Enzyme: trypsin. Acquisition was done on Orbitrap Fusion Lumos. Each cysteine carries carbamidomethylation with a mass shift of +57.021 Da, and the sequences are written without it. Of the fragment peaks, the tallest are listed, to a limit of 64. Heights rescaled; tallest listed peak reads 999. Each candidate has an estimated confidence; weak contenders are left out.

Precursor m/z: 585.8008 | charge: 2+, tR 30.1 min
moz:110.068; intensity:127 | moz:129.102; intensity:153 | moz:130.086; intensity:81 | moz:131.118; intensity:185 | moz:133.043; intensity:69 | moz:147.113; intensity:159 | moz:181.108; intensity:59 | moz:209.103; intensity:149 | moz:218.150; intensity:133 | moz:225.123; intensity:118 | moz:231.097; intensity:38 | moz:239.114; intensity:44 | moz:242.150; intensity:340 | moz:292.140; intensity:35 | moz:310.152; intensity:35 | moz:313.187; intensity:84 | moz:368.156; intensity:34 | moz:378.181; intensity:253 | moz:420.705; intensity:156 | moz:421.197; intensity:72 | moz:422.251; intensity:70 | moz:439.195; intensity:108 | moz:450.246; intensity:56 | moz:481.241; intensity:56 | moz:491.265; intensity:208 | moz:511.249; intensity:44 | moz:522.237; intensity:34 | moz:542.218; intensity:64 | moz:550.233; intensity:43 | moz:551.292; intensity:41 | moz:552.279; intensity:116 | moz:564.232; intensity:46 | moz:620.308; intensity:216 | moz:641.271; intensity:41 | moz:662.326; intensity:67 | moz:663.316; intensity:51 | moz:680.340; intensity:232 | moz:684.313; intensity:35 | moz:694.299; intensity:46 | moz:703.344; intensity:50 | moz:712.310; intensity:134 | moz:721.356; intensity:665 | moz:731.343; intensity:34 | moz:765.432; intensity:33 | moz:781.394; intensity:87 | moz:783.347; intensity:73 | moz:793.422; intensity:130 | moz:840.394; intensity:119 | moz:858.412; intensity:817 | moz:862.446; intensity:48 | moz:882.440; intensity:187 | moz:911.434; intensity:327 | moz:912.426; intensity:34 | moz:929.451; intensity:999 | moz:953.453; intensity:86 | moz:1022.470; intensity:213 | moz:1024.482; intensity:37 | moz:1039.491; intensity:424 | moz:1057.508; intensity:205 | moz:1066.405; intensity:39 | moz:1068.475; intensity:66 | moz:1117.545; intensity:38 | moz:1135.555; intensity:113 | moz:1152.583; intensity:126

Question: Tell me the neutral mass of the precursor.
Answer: 1169.587 Da, from (m/z − 1.00728) × 2.

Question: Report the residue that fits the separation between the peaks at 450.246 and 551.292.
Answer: Difference 101.046, in line with threonine (T) (residue mass 101.048).

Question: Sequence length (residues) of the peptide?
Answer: A total of 10 residues.

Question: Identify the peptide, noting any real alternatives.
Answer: IQAHTEICAK
P(correct): 99%

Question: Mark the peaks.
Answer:
129.102,y1-H2O
130.086,y1-NH3
133.043,C(cam) immonium
147.113,y1
181.108,internal-AH-CO
209.103,internal-AH
218.150,y2
225.123,b2-NH3
231.097,internal-TE
239.114,internal-HT
242.150,b2
292.140,internal-AHT-H2O
310.152,internal-AHT
313.187,b3
368.156,internal-HTE
378.181,y3
420.705,y7-H2O 2+
421.197,y7-NH3 2+
422.251,a4
439.195,internal-AHTE
450.246,b4
481.241,internal-HTEI
491.265,y4
551.292,b5
620.308,y5
662.326,b6-H2O
663.316,b6-NH3
680.340,b6
703.344,y6-H2O
721.356,y6
793.422,b7
858.412,y7
911.434,y8-H2O
912.426,y8-NH3
929.451,y8
953.453,b8
1024.482,b9
1039.491,y9-H2O
1057.508,y9

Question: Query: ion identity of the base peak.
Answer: The ion y8 accounts for m/z 929.451: the last 8 residues (AHTEICAK), charge 1+.

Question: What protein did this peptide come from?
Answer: C2HC/C3H-type domain-containing protein (g.35379, A0A1B6F175, Cuerna arida), residues 239 to 248 (not unique: other genes encoding it, 1).